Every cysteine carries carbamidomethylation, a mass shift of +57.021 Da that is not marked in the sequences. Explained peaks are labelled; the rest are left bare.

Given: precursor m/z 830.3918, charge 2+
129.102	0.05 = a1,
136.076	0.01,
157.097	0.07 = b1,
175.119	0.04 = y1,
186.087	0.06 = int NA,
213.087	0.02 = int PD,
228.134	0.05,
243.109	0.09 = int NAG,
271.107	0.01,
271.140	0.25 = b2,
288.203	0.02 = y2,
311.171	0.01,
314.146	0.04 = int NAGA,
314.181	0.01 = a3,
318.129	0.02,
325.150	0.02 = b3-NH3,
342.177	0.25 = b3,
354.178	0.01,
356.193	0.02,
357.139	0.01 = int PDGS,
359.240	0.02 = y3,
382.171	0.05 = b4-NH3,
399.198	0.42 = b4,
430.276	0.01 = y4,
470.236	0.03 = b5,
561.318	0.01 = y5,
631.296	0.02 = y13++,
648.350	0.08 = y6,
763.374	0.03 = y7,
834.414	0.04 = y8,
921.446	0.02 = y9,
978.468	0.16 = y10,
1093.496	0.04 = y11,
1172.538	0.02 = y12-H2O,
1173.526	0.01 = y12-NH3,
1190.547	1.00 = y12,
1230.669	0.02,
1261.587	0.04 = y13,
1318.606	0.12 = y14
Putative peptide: [+43.0058]-LNAGAPDGSADSMAALR 90%
Mods: carbamylation on the N-terminus; Chemical formula: C66H110N22O26S; Calculated monoisotopic mass: 1658.7682 Da; Mass error: +0.5 ppm; Share of listed intensity explained: 95%; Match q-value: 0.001; Source protein: Uncharacterized protein (NVIE_014250, A0A060HK41); Species: Nitrososphaera viennensis; Residues whose order the peaks leave open: none

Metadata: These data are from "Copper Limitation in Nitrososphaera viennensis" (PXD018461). The biological material was derived from Nitrososphaera viennensis EN76. Conditions of this sample: strain: EN76; material: cells; treatment: copper limitation (TETA chelator); time: 13 days; extract: TRIzol protein extract. Enzyme: trypsin. Spectrometer: Q Exactive Plus. Fragment peaks have been charge-reduced to 1+ wherever their charge could be determined.